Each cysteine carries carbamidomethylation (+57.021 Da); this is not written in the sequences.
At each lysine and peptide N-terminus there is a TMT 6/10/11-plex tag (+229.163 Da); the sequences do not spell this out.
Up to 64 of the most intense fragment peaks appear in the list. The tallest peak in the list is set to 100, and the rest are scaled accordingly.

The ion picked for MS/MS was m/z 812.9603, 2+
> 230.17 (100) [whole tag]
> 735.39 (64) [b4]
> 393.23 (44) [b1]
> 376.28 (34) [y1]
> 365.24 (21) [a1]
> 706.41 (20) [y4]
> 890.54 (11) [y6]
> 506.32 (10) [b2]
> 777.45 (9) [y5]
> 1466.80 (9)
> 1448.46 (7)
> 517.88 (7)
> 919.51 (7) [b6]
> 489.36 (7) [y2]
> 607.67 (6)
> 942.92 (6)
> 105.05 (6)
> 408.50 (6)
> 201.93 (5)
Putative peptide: YLNDLAGCIK - 99%
Modifications: only the fixed ones
Theoretical neutral mass: 1623.9060 Da
Share of listed intensity explained: 86%
Backbone bonds with an ion: 7 of 9
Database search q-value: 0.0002
From protein: Aldehyde dehydrogenase 1A1 (ALDH1A1, P00352)
Location: 119-128
Species: Homo sapiens
Measured neutral mass: 1623.906 Da
Termini: one end was not made by the enzyme

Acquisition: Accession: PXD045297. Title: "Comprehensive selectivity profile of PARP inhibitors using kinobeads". The material is from Homo sapiens. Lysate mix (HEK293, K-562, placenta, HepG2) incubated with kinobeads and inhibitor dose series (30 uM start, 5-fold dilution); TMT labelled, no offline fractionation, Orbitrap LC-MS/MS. Sample conditions: material: lysate mix of HEK293, K-562, HepG2 cells and placenta; method: kinobeads pull-down, TMT labelled. Digestion enzyme: trypsin.